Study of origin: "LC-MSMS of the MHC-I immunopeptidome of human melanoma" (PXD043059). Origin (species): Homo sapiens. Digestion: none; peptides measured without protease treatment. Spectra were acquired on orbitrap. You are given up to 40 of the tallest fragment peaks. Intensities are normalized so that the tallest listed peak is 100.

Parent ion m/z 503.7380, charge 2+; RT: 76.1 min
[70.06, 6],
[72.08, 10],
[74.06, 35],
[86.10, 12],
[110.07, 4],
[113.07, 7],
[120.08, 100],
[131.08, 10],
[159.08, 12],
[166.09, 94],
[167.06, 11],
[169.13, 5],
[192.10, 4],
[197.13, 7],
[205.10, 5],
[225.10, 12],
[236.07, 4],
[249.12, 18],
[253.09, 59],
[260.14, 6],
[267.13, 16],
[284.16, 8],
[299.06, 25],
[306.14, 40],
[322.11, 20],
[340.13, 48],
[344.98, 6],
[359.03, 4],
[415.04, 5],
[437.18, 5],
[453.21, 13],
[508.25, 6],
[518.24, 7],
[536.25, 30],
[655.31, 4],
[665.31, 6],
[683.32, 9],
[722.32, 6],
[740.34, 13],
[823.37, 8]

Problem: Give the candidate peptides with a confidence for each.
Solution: DHSPVFGTF
Estimated confidence: 99%

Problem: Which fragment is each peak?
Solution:
166.09  y1
267.13  y2
253.09  b2
340.13  b3
437.18  b4
536.25  b5
683.32  b6
740.34  b7
249.12  y2-H2O
306.14  y3-H2O
453.21  y4-H2O
322.11  b3-H2O
518.24  b5-H2O
665.31  b6-H2O
722.32  b7-H2O
225.10  a2
508.25  a5
131.08  int. GT-CO
159.08  int. GT
169.13  int. PV-CO
197.13  int. PV
205.10  int. FG
284.16  int. SPV
70.06  Imm-P
72.08  Imm-V
74.06  Imm-T
110.07  Imm-H
120.08  Imm-F

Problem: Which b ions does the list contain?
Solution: b2, b3, b4, b5, b6 and b7.

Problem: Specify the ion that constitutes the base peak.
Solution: For m/z 120.08, the assignment is Imm-F: the immonium ion of phenylalanine.

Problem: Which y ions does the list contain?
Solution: y1 and y2.

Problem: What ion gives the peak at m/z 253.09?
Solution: At m/z 253.09 the ion is b2, which denotes the first 2 residues (DH), charge 1+.